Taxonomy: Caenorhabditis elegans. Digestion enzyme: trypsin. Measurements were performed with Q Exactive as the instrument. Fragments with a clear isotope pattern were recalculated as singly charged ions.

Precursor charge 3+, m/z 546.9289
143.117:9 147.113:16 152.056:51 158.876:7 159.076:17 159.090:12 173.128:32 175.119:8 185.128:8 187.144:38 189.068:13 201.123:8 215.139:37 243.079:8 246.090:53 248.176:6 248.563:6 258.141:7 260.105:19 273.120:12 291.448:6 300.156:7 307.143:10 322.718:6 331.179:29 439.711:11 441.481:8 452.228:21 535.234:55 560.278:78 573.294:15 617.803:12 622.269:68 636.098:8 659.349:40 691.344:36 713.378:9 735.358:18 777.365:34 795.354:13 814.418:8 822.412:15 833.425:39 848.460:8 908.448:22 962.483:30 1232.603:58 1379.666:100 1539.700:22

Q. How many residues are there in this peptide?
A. 13 amino acid residues.

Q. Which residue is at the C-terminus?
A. Residue: arginine (R).

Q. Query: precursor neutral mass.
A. The value is 1637.765 Da, the product of (m/z − 1.00728) and 3.

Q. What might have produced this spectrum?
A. VC[Carbamidomethyl]FSIEPVSEC[Carbamidomethyl]RR (99%)

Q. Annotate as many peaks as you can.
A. 175.119 y1, 260.105 b2, 452.228 y7^2+, 573.294 y9^2+, 1232.603 y10, 1379.666 y11, 1539.700 y12